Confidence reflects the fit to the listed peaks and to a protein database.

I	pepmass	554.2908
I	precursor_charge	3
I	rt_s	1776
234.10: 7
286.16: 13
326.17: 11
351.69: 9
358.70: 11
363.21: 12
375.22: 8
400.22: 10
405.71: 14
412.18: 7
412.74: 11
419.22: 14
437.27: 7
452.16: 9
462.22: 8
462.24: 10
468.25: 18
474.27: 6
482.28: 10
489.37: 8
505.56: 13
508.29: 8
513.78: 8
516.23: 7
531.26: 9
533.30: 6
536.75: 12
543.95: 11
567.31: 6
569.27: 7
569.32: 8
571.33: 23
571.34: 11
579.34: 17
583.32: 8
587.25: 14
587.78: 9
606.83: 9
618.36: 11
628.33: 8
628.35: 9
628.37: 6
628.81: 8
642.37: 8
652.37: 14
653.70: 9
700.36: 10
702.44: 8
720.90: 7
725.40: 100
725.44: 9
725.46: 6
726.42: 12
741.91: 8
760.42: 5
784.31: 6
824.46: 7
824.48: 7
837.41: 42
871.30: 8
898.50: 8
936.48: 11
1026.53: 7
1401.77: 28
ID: [+57.0215]-YHASAIHVPGPEVAR
P(correct): 0.80
Not ruled out: YH[+57.0215]ASAIHVPGPEVAR 0.10
Matched peaks (top candidate): 286.16 (y5(2+)) | 326.17 (int. PEV) | 363.21 (y7(2+)) | 412.74 (y8(2+)) | 474.27 (y4) | 516.23 (b4) | 571.33 (y5) | 587.25 (b5) | 628.35 (y6) | 652.37 (y13(2+)) | 700.36 (b6) | 720.90 (y14(2+)) | 725.40 (y7) | 824.46 (y8) | 837.41 (b7) | 936.48 (b8)

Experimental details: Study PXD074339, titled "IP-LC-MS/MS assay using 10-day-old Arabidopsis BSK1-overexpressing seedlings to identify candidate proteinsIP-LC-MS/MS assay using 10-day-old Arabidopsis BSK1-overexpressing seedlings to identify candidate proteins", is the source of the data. Species sampled: Arabidopsis thaliana. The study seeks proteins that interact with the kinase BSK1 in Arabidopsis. Conditions of this sample: material: seedlings; time: 10 days; extract: anti-GFP immunoprecipitation. The proteins had been digested by trypsin. Acquisition: CID on timsTOF Pro.